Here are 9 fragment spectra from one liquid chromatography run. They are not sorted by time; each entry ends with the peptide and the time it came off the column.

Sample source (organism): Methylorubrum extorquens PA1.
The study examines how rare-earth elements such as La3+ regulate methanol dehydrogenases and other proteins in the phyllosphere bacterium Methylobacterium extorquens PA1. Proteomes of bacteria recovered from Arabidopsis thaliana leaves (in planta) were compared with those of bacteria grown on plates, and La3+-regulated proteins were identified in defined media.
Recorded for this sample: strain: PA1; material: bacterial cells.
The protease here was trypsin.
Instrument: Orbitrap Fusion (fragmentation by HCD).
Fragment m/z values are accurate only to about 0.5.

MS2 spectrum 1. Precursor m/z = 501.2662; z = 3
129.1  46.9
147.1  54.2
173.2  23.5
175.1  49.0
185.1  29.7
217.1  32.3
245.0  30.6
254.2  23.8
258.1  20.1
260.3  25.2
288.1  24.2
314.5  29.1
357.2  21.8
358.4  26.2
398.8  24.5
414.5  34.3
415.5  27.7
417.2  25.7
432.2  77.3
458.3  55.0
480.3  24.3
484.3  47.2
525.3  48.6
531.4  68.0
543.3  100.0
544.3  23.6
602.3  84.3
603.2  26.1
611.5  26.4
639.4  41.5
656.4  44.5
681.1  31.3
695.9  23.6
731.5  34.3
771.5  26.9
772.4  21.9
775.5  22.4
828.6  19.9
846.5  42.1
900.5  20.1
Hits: {"ERQELDEAVTAIK": "99%"}
Identified fragments: y1-H2O+ = 129.1; y1+ = 147.1; a2+ = 258.1; y2+ = 260.3; y7-H2O++ = 357.2; y4+ = 432.2; y12+++ = 458.3; y9++ = 480.3; b4-H2O+ = 525.3; y5+ = 531.4; b4+ = 543.3; b4+ isotope = 544.3; y6+ = 602.3; y6+ isotope = 603.2; b5+ = 656.4; y7+ = 731.5; b6+ = 771.5; y8+ = 846.5; b7+ = 900.5
Retention time: 40.8 min

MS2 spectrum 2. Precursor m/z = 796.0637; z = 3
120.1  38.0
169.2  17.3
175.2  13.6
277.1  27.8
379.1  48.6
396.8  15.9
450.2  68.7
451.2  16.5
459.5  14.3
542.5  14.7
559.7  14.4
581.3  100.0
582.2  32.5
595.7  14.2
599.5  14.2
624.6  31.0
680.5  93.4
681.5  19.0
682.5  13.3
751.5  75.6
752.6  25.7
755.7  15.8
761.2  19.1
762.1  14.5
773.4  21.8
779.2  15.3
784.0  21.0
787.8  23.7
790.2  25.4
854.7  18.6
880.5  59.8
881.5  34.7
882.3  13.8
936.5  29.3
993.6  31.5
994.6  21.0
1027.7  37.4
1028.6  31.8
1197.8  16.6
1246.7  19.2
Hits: {"KGDETELYGPVGLFEAVMAFGR": "99%"}
Identified fragments: immonium F = 120.1; b2-NH3+ = 169.2; y1+ = 175.2; y3+ = 379.1; y4+ = 450.2; y4+ isotope = 451.2; y5+ = 581.3; y5+ isotope = 582.2; b11++ = 595.7; y11++ = 599.5; y6+ = 680.5; y6+ isotope = 681.5; y7+ = 751.5; y7+ isotope = 752.6; b7+ = 773.4; p-H2O+++ = 790.2; y8+ = 880.5; y8+ isotope = 881.5; b8+ = 936.5; b9+ = 993.6; b9+ isotope = 994.6; y9+ = 1027.7; y11+ = 1197.8; b12+ = 1246.7
Retention time: 108.1 min

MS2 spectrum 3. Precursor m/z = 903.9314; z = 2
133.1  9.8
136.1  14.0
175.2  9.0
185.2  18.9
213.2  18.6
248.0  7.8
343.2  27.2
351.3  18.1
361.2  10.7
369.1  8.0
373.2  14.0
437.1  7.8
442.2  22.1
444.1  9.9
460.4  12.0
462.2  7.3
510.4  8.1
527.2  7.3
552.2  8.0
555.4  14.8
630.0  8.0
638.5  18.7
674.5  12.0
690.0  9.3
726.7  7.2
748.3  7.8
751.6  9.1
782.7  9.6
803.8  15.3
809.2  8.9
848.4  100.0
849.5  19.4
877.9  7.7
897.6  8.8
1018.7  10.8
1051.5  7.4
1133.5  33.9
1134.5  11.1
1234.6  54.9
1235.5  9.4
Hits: {"LVC[+57.0215]SITDGIPAQDMMR": "99%"}
Identified fragments: y1+ = 175.2; a2+ = 185.2; b2+ = 213.2; b3+ = 373.2; y3+ = 437.1; b4-H2O+ = 442.2; b4+ = 460.4; y4+ = 552.2; b5-H2O+ = 555.4; b6+ = 674.5; y6+ = 751.6; y7+ = 848.4; y7+ isotope = 849.5; y9+ = 1018.7; y10+ = 1133.5; y10+ isotope = 1134.5; y11+ = 1234.6; y11+ isotope = 1235.5
Retention time: 68.1 min

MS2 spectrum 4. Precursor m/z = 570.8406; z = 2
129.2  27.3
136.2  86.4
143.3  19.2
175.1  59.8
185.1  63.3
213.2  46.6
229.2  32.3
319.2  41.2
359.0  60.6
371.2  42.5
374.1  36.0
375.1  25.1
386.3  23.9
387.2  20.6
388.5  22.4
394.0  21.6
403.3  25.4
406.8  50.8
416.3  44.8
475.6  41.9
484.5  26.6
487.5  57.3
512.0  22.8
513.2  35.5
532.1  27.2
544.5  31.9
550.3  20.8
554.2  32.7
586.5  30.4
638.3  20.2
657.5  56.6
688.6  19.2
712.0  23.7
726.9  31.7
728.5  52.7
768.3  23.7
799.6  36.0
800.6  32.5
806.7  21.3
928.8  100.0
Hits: {"LVEAAAVAGALR": "99%"}
Identified fragments: y1+ = 175.1; a2+ = 185.1; b2+ = 213.2; y4+ = 416.3; b5+ = 484.5; y5+ = 487.5; y6+ = 586.5; y7+ = 657.5; y8+ = 728.5; y9+ = 799.6; y10+ = 928.8
Retention time: 54.0 min

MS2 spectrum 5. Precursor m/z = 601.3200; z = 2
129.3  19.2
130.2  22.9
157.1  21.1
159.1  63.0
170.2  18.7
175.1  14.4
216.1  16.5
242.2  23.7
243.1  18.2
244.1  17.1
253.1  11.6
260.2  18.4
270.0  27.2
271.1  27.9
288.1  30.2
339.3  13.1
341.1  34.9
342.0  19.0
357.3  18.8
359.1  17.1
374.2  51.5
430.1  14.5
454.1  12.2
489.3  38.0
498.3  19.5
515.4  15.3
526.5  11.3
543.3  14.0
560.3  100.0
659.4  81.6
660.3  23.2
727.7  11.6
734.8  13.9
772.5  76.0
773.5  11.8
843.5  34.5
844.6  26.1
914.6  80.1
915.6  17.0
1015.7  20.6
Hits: {"WTAALVADAQR": "99%"}
Identified fragments: y1-H2O+ = 157.1; y1+ = 175.1; a2+ = 260.2; b2+ = 288.1; y3-NH3+ = 357.3; b3+ = 359.1; y3+ = 374.2; b4+ = 430.1; y4+ = 489.3; b5+ or y5-NH3+ = 543.3; y5+ = 560.3; y6+ = 659.4; y6+ isotope = 660.3; y7+ = 772.5; y7+ isotope = 773.5; y8+ = 843.5; y9+ = 914.6; y9+ isotope = 915.6; y10+ = 1015.7
Retention time: 50.5 min

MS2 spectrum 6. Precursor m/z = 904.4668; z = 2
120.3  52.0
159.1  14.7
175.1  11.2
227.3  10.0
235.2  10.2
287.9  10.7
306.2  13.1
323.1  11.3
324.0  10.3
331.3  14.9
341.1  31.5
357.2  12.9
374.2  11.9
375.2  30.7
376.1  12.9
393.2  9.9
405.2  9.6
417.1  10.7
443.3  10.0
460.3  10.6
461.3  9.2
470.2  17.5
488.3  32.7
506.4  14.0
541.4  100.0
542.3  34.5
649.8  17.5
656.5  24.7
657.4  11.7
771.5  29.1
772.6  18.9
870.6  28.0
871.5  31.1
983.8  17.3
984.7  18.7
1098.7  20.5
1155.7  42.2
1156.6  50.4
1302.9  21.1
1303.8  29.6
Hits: {"SAFSLFGDLVDDPLGVR": "99%"}
Identified fragments: immonium F = 120.3; b2+ = 159.1; y1+ = 175.1; b3+ = 306.2; y3+ = 331.3; b4-H2O+ = 375.2; b4+ = 393.2; b5-H2O+ = 488.3; b5+ = 506.4; y5+ = 541.4; y5+ isotope = 542.3; y6+ = 656.5; y6+ isotope = 657.4; y7+ = 771.5; y7+ isotope = 772.6; y8+ = 870.6; y9+ = 983.8; y10+ = 1098.7; y11+ = 1155.7; y12+ = 1302.9
Retention time: 106.6 min

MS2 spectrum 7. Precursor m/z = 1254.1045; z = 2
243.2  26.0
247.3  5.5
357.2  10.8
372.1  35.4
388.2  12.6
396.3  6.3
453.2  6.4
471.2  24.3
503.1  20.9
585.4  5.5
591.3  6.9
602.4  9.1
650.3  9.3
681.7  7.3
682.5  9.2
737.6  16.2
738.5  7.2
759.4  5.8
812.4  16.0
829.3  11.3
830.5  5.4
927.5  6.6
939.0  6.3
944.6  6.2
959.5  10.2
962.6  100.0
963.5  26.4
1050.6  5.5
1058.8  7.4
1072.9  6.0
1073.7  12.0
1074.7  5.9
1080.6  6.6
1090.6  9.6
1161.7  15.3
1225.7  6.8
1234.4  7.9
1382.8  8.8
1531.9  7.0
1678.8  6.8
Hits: {"NQEVMNLFNQQAQPQSFDQIK": "99%"}
Identified fragments: b2+ = 243.2; b3+ = 372.1; y3+ = 388.2; b4-H2O+ = 453.2; b4+ = 471.2; y4+ = 503.1; b5-NH3+ = 585.4; b5+ = 602.4; y5+ = 650.3; y6+ = 737.6; y6+ isotope = 738.5; b7-NH3+ = 812.4; b7+ = 829.3; b7+ isotope = 830.5; b8-NH3+ = 959.5; y8+ = 962.6; y8+ isotope = 963.5; b9-NH3+ or y9-NH3+ = 1073.7; y9+ or b9+ = 1090.6; y10+ = 1161.7; y13+ = 1531.9; y14+ = 1678.8
Retention time: 77.3 min

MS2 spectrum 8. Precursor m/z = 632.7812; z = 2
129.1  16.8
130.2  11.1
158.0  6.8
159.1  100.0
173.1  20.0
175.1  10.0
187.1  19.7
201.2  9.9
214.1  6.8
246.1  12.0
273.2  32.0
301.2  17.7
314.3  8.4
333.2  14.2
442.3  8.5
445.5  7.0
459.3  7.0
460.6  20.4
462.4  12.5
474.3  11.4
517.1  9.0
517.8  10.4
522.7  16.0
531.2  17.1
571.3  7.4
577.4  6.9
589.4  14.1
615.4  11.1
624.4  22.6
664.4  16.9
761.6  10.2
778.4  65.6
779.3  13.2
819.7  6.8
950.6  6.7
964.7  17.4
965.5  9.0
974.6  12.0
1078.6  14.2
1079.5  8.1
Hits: {"SVNWNSDEGTR": "99%"}
Identified fragments: y1-NH3+ = 158.0; y1+ = 175.1; b2+ = 187.1; a3+ = 273.2; b3+ = 301.2; a4+ = 459.3; y4+ = 462.4; y5+ = 577.4; y10++ = 589.4; y6+ = 664.4; y7+ = 778.4; y7+ isotope = 779.3; y9+ = 1078.6; y9+ isotope = 1079.5
Retention time: 26.6 min

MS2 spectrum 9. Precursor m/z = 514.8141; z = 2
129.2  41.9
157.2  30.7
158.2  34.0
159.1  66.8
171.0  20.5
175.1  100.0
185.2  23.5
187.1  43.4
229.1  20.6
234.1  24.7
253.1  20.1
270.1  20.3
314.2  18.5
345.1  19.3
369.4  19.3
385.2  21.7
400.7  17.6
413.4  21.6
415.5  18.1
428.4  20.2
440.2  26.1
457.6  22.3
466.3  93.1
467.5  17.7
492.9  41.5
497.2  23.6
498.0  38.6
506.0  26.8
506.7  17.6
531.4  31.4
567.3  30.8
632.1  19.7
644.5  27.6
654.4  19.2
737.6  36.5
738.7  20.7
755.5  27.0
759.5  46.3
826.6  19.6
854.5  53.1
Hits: {"LRDLGVTVR": "99%"}
Identified fragments: y1-H2O+ = 157.2; y1+ = 175.1; b2+ = 270.1; b3+ = 385.2; p-H2O++ = 506.0; y5+ = 531.4; y6+ = 644.5; b6+ = 654.4; b7+ = 755.5; y7+ = 759.5; b8+ = 854.5
Retention time: 30.0 min